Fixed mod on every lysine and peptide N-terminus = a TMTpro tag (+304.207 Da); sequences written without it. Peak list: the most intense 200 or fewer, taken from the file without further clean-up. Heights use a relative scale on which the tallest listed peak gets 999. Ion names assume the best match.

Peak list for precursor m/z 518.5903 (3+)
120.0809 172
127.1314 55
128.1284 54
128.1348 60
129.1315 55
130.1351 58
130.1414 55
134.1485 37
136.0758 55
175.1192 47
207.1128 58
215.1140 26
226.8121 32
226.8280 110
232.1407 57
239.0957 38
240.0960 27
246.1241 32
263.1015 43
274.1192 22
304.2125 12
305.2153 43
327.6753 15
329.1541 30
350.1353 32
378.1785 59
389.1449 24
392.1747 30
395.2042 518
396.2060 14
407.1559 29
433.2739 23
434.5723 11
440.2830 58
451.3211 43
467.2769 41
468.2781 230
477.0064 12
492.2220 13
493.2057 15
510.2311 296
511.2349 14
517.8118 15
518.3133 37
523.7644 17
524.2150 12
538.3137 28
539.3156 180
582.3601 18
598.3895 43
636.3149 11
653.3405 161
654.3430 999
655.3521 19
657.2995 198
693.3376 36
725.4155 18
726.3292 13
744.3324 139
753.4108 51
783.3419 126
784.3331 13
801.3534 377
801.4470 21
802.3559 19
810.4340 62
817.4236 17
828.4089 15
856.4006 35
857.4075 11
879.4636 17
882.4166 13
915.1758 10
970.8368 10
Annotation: imm(F) (120.0809); reporter (127.1314); reporter (128.1284); reporter (128.1348); reporter (129.1315); reporter (130.1351); reporter (130.1414); reporter (134.1485); imm(Y) (136.0758); y1 (175.1192); y2-NH3 (215.1140); y2 (232.1407); FD internal (263.1015); cleaved tag (305.2153); y5^2+ (329.1541); SFD internal (350.1353); y3-NH3 (378.1785); y7-H2O^2+ (392.1747); y3 (395.2042); y3 M+1 (396.2060); GSFD internal (407.1559); a1 (440.2830); b1 (468.2781); y4-H2O (492.2220); y4-NH3 (493.2057); y4 (510.2311); y4 M+1 (511.2349); b2 (539.3156); b3 (654.3430); b3 M+1 (655.3521); y5 (657.2995); a4 (725.4155); y6 (744.3324); b4 (753.4108); y7-H2O (783.3419); y7-NH3 (784.3331); y7 (801.3534); y7 M+1 (802.3559); b5 (810.4340); y8-H2O (882.4166)
Top hit: YADVGSFDYGR - almost certain
Monoisotopic mass: 1552.7483 Da
Precursor error: +0.5 ppm
Intensity explained: 81%
Cleavages seen: 10 of 10
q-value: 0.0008
Neutral mass: 1552.749 Da
Order taken from the database: none

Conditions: The peptides result from digestion with trypsin. Instrument for these spectra: Orbitrap Fusion Lumos.